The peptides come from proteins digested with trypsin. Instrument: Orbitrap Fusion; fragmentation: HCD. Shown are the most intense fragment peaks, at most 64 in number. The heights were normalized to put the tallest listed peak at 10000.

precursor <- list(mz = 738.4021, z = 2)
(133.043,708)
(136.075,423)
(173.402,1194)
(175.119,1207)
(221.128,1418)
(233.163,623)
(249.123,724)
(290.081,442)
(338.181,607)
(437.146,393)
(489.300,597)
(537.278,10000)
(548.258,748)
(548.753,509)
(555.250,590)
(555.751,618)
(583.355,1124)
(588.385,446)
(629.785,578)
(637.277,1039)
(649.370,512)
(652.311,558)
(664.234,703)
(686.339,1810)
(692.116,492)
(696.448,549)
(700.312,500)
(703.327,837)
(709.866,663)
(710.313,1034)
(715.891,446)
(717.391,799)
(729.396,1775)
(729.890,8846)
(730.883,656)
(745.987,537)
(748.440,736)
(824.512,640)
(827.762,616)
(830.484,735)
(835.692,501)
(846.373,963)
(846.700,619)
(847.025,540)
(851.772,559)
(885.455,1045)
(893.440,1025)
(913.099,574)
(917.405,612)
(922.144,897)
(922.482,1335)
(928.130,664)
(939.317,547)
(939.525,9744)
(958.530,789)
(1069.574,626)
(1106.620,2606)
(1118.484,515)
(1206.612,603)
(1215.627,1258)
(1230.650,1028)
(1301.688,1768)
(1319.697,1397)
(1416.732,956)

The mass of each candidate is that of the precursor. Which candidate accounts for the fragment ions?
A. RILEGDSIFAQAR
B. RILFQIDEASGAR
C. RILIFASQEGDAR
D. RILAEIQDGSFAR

Choose D, RILAEIQDGSFAR.

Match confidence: 99%
Peak assignments: y5 (537.278), b8 (939.525), prec-17^2 (729.890), prec-18^2 (729.396), b12 (1301.688), y12 (1319.697), y1 (175.119), b5 (583.355), b11 (1230.650), y8 (893.440), b7 (824.512), y11 (1206.612), y6 (652.311), b6 (696.448)